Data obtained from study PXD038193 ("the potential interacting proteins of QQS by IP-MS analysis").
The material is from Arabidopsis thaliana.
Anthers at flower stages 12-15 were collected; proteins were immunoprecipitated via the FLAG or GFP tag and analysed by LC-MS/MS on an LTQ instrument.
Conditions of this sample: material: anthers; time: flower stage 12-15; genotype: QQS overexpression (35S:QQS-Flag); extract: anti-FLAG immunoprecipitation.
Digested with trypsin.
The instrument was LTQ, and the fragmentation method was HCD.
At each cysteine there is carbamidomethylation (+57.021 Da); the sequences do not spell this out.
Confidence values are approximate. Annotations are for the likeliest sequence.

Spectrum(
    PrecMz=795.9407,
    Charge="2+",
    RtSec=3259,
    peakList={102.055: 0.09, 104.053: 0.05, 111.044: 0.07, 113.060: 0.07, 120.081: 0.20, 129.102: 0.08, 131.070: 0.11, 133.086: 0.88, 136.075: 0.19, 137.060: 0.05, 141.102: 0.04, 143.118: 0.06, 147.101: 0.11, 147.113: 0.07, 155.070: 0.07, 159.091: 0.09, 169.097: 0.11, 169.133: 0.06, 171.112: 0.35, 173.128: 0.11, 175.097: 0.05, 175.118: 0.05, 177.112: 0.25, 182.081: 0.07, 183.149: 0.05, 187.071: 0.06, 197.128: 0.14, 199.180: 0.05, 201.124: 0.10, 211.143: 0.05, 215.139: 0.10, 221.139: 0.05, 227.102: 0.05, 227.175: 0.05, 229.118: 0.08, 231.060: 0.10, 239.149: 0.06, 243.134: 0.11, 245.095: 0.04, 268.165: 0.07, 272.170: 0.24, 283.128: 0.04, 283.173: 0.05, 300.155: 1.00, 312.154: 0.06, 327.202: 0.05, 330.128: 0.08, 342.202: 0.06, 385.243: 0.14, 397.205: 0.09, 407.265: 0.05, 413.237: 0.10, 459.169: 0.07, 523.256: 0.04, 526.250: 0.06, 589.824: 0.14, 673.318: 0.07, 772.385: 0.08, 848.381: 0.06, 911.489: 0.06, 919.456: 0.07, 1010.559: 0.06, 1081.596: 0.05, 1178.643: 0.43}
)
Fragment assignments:
- y1, 147.113
- y3, 407.265
- y7, 911.489
- y8, 1010.559
- y9, 1081.596
- y10, 1178.643
- y10(2+), 589.824
- b2, 171.112
- b3, 300.155
- b4, 413.237
- y1-H2O, 129.102
- a2, 143.118
- a4, 385.243
- internal PAV, 268.165
- internal GEIP, 397.205
- internal EFVF, 523.256
- internal PAVEE, 526.250
- internal PAVEEF, 673.318
- imm(E), 102.055
- imm(F), 120.081
Call: IGEIPAVEEFVFLK, 99%
Modifications: none; Elemental formula: C77H119N15O21; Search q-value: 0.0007